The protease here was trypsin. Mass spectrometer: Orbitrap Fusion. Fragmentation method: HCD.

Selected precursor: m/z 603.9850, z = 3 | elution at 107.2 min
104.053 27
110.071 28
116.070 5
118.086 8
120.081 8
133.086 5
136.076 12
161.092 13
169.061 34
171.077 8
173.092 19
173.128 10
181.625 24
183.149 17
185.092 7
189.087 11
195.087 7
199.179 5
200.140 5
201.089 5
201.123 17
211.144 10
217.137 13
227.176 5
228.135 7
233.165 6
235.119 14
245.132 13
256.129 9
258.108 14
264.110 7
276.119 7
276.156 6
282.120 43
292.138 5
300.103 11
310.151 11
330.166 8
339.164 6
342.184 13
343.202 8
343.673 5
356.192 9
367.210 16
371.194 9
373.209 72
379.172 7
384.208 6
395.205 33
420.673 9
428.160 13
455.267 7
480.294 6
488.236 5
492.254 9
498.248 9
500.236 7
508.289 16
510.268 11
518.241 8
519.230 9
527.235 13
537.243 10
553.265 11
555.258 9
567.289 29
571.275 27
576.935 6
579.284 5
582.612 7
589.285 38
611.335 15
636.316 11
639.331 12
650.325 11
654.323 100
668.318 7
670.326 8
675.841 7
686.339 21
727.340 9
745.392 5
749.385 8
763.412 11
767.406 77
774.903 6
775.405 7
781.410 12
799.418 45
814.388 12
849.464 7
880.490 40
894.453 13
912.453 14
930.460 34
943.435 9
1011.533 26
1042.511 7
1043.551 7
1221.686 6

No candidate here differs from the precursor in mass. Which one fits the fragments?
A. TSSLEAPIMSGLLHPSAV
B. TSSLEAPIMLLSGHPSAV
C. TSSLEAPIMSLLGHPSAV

TSSLEAPIMLLSGHPSAV (B). b and y ions with a match: 15 for A, 19 for B and 16 for C.

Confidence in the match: 0.99
Assigned peaks: 104.053 [imm(M)], 110.071 [imm(H)], 118.086 [y1], 161.092 [a2], 171.077 [b2-H2O], 173.092 [internal EA-CO], 173.128 [internal SL-CO], 183.149 [internal PI-CO], 185.092 [internal PS], 189.087 [b2], 195.087 [internal GH], 199.179 [internal LL-CO], 201.089 [internal EA], 201.123 [internal SL], 211.144 [internal PI], 217.137 [internal IM-CO], 227.176 [internal LL], 235.119 [internal HP], 245.132 [internal IM], 256.129 [internal PSA], 258.108 [b3-H2O], 264.110 [internal SGH-H2O], 276.119 [b3], 276.156 [y3], 282.120 [internal SGH], 292.138 [internal GHP], 330.166 [internal SLE], 342.184 [internal PIM], 371.194 [b4-H2O], 373.209 [y4], 379.172 [internal SGHP], 384.208 [y8++], 395.205 [internal LSGH], 455.267 [internal PIML], 492.254 [y5-H2O], 500.236 [b5-H2O], 510.268 [y5], 518.241 [b5], 567.289 [y6], 571.275 [b6-H2O], 589.285 [b6], 611.335 [y12++], 636.316 [y7-H2O], 654.323 [y7], 668.318 [b7-H2O], 686.339 [b7], 767.406 [y8], 781.410 [b8-H2O], 799.418 [b8], 880.490 [y9], 912.453 [b9-H2O], 930.460 [b9], 1011.533 [y10], 1043.551 [b10]